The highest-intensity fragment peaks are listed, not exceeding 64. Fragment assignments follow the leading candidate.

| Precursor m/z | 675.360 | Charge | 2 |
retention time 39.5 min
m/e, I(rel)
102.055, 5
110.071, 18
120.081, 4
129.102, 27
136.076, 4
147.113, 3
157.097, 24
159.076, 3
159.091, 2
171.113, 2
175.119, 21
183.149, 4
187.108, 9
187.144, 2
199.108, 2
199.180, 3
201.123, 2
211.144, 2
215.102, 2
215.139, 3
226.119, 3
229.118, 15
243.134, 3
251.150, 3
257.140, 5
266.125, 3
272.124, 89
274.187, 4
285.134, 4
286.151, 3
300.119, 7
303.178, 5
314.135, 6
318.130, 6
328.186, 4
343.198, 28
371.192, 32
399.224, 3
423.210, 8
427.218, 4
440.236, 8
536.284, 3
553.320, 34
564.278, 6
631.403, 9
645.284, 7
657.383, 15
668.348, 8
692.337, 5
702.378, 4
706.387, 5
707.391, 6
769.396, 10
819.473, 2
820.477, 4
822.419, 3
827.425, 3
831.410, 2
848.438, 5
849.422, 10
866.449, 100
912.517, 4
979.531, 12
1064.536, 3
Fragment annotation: y1 +R = 175.119; y2 +Q = 303.178; y3 +H = 440.236; y4 +I = 553.320; y5 +D = 668.348; y6 +T = 769.396; y7 +P = 866.449; y8 +I = 979.531; b1 +[Carbamyl]-L = 157.097; b2 +D = 272.124; b3 +V = 371.192; y2-NH3 = 286.151; y3-NH3 = 423.210; y7-H2O = 848.438; y7-NH3 = 849.422; a1 = 129.102; a3 = 343.198; internal PT-CO = 171.113; internal IP-CO = 183.149; internal DV-CO = 187.108; internal PT = 199.108; internal DI-CO = 201.123; internal IP = 211.144; internal DV = 215.102; internal DI = 229.118; internal IH = 251.150; internal HQ = 266.125; internal PTD = 314.135; internal DVI = 328.186; internal IPTD = 427.218; internal PTDIH = 564.278; internal PTDIHQ = 692.337; imm. H = 110.071
Peptide: [Carbamyl]-LDVIPTDIHQR
Confidence: 99%
Close rivals: none found
Explained intensity: 79% | Cleavages seen: 10 of 10 | Protein match: Fructose-1,6-bisphosphatase 1 (FBP1, P09467) | Taxon: Homo sapiens | Precursor neutral mass: 1348.705 Da | Stretches of unproven order: none

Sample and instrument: Species sampled: Homo sapiens. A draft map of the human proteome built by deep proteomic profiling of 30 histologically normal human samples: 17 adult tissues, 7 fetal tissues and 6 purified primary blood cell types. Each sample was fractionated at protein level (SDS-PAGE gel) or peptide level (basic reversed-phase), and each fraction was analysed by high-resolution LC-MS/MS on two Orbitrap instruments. The sample: clinical group: histologically normal; time: adult; material: monocytes; extract: basic reversed-phase peptide fractionation; method: basic reversed-phase fractionation, LTQ Orbitrap Velos; fraction: 08. Fragmentation mode: HCD.